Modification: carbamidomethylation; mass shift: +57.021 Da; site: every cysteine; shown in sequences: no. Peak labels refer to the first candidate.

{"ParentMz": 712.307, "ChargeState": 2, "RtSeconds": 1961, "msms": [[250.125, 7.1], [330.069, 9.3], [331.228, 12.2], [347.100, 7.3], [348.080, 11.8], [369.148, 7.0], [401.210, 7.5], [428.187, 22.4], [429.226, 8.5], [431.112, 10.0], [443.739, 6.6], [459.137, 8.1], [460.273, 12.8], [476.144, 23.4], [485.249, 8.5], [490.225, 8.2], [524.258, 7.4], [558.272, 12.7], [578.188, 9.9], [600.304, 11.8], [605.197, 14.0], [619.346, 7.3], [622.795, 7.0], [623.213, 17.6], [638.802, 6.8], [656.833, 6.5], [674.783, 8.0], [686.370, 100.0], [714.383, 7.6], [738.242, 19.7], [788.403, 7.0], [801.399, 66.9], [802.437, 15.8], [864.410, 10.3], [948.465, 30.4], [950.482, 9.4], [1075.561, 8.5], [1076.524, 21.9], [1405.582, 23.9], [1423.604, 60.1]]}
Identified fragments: 331.228 = y3 +ALK | 460.273 = y4 +E | 686.370 = y6 +PE | 801.399 = y7 +D | 401.210 = y7++ | 948.465 = y8 +F | 347.100 = b3 +CGE | 476.144 = b4 +Q(deam) | 623.213 = b5 +F | 738.242 = b6 +D | 605.197 = b5-H2O | 1423.604 = prec
Best candidate: CGEQ(deam)FDPEEALK
Reliability: toss-up
Competing matches: n/a
Neutral mass: 1422.599 Da

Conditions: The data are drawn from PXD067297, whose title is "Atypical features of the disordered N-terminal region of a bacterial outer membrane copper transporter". Taxon: Caulobacter vibrioides NA1000. Sample conditions: strain: NA1000; medium: PYE. Enzyme: trypsin. Analysis was carried out on timsTOF Pro.